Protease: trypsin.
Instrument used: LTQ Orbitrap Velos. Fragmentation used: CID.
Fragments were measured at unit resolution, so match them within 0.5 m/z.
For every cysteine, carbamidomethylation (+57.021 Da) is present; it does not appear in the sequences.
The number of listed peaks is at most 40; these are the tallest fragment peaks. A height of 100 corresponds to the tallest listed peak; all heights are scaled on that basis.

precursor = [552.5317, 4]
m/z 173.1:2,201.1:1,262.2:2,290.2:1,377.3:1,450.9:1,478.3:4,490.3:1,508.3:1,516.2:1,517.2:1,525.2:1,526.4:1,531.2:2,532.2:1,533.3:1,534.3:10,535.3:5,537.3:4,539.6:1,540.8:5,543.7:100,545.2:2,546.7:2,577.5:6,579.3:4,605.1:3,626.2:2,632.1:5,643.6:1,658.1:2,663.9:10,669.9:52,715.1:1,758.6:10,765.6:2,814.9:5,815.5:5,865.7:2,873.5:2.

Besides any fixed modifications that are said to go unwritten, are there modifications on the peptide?
Nope.

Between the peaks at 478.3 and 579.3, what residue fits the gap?
The separation is 101.0, consistent with threonine (T) at residue mass 101.0.

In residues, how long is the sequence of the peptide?
The peptide is 19 residues long.

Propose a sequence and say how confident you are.
SIISEQLDKKEDEITTDSR
How sure: 99%

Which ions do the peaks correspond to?
| m/z | ion |
|---|---|
| 478.3 | y4 |
| 579.3 | y5 |
| 632.1 | y16+++ |
| 669.9 | y17+++ |
| 758.6 | b13++ |
| 814.9 | b14++ |
| 543.7 | b14+++ |
| 865.7 | b15++ |
| 577.5 | b15+++ |
| 663.9 | y17-H2O+++ |